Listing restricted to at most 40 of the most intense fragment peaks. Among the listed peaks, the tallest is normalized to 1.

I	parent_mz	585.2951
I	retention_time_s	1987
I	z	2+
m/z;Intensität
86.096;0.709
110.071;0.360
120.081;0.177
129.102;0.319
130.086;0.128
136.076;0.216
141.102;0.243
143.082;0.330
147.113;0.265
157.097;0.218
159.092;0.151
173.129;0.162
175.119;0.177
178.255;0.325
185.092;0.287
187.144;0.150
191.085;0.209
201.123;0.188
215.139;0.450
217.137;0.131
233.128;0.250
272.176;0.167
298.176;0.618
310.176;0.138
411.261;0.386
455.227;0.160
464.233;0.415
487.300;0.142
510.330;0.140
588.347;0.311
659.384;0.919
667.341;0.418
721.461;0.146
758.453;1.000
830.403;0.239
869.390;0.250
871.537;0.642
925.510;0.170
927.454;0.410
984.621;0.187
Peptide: ELPYTFGGGTK
Posterior probability: 0.90
Modifications: none | Calculated monoisotopic mass: 1168.5764 Da | Cleavages seen: 4 of 10 | Residues whose order the peaks leave open: E1-L2, T5-T10
Matched peaks: imm(L/I) 86.096, imm(F) 120.081, y1-H2O 129.102, y1-NH3 130.086, imm(Y) 136.076, y1 147.113, a2 215.139, y9-H2O^2 455.227, y9^2 464.233, y7 667.341, y8 830.403, y9 927.454

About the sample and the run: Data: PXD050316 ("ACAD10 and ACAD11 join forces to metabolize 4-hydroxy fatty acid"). Sample source (organism): Homo sapiens. HA/SBP-tagged ACAD10 affinity-purified from HepG2 lysate with anti-HA or streptavidin beads; S-Trap digestion with trypsin/LysC; nano-LC reversed-phase C18 gradient; Orbitrap Fusion Lumos DDA with HCD, Orbitrap MS1/MS2; Proteome Discoverer Sequest search. Recorded for this sample: material: cell lysate affinity pull-down; extract: anti-HA pull-down. Proteins were cut into peptides with trypsin. Data were collected with HCD fragmentation on Orbitrap Fusion Lumos.